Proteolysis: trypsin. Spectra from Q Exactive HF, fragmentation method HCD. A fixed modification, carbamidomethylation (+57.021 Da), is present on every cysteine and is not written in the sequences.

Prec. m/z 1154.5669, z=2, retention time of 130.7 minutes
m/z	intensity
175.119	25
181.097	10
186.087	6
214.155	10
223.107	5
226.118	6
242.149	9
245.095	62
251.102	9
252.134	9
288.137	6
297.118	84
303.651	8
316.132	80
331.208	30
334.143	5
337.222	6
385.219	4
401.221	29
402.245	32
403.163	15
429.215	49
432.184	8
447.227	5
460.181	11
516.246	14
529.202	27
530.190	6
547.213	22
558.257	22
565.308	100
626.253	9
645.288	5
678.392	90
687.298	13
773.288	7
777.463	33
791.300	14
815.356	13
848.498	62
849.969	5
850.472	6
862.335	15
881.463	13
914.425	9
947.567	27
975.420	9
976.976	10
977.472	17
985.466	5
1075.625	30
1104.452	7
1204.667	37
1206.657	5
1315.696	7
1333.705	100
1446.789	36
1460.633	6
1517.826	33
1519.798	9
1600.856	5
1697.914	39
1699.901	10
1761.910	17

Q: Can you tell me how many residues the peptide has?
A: 21 residues.

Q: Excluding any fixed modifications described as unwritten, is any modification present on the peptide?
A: Yes, report cyclisation to pyroglutamate on the N-terminus and oxidation on M7.

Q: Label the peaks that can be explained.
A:
175.119: y1
331.208: y3
402.245: y4
565.308: y5
678.392: y6
777.463: y7
848.498: y8
947.567: y9
1075.625: y10
1204.667: y11
1333.705: y12
1446.789: y13
1517.826: y14
1761.910: y16
881.463: y16^2+
297.118: b3
460.181: b4
547.213: b5
791.300: b7
862.335: b8
975.420: b9
1460.633: b13
385.219: y4-NH3
1315.696: y12-H2O
1600.856: y15-CH4SO
1697.914: y16-CH4SO
529.202: b5-H2O
530.190: b5-NH3
626.253: b6-H2O
773.288: b7-H2O
432.184: a4
186.087: internal GQ
223.107: internal YS-CO
245.095: internal PM[Oxidation]
251.102: internal YS
316.132: internal PM[Oxidation]A
403.163: internal SPM[Oxidation]A
429.215: internal PM[Oxidation]AI
558.257: internal PM[Oxidation]AIE
687.298: internal PM[Oxidation]AIEE

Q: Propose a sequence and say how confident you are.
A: [Gln->pyro-Glu]-QGQYSPM[Oxidation]AIEEQVAVIYAGVR (0.99)

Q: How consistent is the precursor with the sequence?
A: The calculated m/z equals 1154.5675; accordingly, the error equals -0.6 ppm.

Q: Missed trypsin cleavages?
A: No missed cleavages.

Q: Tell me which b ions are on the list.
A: b3, b4, b5, b7, b8, b9 and b13.

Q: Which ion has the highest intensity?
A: Identity of m/z 1333.705: y12 - the last 12 residues (EEQVAVIYAGVR), charge 1+.